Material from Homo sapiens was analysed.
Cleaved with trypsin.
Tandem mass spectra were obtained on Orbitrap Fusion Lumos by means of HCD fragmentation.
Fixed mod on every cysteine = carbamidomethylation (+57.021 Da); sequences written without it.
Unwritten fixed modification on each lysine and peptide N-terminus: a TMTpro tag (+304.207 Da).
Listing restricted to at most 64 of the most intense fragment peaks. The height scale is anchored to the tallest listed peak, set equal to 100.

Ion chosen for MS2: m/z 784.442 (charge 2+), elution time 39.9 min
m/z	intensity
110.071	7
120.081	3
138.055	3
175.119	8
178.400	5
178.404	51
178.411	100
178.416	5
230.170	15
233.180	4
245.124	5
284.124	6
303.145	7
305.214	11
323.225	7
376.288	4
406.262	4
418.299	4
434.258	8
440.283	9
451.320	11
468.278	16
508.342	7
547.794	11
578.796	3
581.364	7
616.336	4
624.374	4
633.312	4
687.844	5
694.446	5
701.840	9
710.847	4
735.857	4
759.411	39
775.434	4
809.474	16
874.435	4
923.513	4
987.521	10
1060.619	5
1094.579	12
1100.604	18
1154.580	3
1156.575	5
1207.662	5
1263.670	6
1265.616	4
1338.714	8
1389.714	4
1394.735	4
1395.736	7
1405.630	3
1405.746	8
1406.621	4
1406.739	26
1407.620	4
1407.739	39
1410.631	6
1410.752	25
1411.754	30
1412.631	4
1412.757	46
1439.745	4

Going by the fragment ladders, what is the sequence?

Given a precursor m/z of 784.442 and a charge of 2+, the neutral mass equals 1566.869 Da.

Series: y; read from: C-terminus; start: water plus a proton (19.018):
y1 175.119: +156.101 = R
y? 759.411: +584.292 = a gap, left open
y? 874.435: +115.024 = D
y? 987.521: +113.086 = L/I
y? 1100.604: +113.083 = L/I
Remaining mass between the last y ion and MH+: 467.27 = Y with the terminal +304.21

From a start of one proton (1.007), the b ions read from the N-terminal end:
b1 468.278: +467.271 = Y with the terminal +304.21
b2 581.364: +113.086 = L/I
b3 694.446: +113.082 = L/I
b4 809.474: +115.028 = D
b5 923.513: +114.039 = N
b7 1094.579: +171.066 = a gap that fits G + N (order open)
b8 1207.662: +113.083 = L/I
Remainder from the last b ion to MH+ minus water: 342.20 = a gap, left open

Joining the ladders at b 1207.662 and y 175.119: 186.10 = a gap that fits S + V (order open)

Together the steps give YLLDN[171.066 Da]L[186.10 Da]R, with each open stretch written as its mass. Each L may be isoleucine.

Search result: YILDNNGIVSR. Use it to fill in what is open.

- NG: calculated 171.064, observed 171.066
- VS: calculated 186.100, observed 186.10
Calculated mass 1566.869 Da; observed 1566.869 Da.

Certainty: very high, 99%
Peak annotations: 759.411 y7; 1100.604 y10; 809.474 b4; 468.278 b1; 1094.579 b7; 305.214 intact tag; 987.521 y9; 440.283 a1; 175.119 y1; 581.364 b2; 694.446 b3; 1207.662 b8; 245.124 y2-NH3; 874.435 y8; 775.434 p-H2O 2+; 923.513 b5